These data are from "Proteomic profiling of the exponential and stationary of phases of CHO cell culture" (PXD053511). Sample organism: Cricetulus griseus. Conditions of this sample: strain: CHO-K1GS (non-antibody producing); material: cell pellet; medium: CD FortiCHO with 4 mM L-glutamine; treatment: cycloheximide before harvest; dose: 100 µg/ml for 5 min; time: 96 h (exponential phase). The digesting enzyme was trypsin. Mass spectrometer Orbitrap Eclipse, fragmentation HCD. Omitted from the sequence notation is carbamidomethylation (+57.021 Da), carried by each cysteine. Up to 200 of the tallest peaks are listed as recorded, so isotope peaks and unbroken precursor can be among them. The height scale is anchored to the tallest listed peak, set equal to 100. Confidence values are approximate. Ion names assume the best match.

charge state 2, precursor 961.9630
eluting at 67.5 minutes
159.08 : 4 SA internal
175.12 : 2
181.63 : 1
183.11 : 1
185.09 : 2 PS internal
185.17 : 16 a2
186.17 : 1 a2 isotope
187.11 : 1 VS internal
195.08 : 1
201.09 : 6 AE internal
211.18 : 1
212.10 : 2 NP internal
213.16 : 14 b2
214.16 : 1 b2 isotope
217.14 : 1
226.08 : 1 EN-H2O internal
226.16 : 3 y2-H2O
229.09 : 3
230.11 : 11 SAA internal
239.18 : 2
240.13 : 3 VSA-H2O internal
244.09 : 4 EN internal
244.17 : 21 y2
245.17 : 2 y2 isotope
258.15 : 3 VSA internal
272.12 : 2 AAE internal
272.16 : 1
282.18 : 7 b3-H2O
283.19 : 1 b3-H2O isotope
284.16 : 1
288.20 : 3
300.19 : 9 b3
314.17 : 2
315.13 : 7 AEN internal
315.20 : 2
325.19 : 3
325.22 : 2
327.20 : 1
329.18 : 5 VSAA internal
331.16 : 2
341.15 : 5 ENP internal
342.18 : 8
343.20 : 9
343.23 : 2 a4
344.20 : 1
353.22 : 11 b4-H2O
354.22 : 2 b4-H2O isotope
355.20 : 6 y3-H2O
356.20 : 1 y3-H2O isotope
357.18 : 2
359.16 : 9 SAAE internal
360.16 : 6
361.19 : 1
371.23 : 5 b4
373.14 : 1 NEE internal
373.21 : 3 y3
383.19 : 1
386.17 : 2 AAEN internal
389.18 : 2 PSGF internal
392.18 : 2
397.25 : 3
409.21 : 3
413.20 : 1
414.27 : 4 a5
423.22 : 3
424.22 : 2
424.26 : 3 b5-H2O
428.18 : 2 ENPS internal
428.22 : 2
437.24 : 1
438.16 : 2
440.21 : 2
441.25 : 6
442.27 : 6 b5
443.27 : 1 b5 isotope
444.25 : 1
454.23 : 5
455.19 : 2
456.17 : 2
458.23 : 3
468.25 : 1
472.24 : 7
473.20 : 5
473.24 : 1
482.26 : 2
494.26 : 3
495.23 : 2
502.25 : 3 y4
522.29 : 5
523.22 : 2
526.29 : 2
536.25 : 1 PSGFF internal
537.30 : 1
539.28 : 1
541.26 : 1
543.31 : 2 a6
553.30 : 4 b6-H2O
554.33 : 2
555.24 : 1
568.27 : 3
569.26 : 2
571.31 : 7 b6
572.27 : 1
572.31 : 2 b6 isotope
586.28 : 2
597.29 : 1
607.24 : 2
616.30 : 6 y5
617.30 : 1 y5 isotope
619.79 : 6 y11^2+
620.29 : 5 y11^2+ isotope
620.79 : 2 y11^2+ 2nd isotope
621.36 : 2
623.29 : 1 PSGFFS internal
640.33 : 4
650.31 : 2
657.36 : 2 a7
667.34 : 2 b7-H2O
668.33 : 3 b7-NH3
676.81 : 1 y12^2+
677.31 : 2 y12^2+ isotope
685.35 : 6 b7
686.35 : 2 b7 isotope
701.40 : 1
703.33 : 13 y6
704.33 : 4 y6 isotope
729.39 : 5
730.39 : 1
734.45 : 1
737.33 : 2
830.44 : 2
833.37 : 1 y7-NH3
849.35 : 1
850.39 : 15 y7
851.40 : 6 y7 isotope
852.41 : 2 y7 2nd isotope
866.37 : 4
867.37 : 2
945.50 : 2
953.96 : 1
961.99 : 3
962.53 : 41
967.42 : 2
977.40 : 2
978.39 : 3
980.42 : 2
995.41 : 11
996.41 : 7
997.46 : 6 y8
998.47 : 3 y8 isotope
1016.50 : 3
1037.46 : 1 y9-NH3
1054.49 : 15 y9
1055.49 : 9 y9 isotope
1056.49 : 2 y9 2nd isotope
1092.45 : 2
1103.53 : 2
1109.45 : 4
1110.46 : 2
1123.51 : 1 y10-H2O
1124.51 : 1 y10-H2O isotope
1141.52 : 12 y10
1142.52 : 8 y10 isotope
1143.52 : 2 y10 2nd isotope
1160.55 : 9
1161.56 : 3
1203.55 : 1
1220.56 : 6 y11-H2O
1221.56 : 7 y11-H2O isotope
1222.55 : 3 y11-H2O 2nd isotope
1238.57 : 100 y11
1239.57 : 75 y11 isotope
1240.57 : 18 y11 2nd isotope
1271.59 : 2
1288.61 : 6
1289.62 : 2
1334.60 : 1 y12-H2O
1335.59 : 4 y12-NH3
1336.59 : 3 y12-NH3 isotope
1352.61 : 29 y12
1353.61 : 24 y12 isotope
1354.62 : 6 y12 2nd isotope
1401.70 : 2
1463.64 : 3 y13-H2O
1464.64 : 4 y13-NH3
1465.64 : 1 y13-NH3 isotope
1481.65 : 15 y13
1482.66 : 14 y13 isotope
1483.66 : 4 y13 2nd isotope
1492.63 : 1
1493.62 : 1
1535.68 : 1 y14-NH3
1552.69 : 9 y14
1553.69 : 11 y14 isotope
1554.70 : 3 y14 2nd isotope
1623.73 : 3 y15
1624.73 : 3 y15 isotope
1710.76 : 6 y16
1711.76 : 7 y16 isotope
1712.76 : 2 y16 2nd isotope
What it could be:
* LVSAAENPSGFFSNEEPK, 99%
Modifications: none; Chemical formula: C85H127N21O30; Mass error: +2.9 ppm; Bond coverage: 15 of 17
Another precursor seems to contribute: MLDYLQGSGETPQTDIR [z=2] - 175.12 is y1, 288.20 is y2, 360.16 is b3, 523.22 is b4, 729.39 is y6, 830.44 is y7, 1016.50 is y9, 1103.53 is y10, 1160.55 is y11, 1288.61 is y12, 1401.70 is y13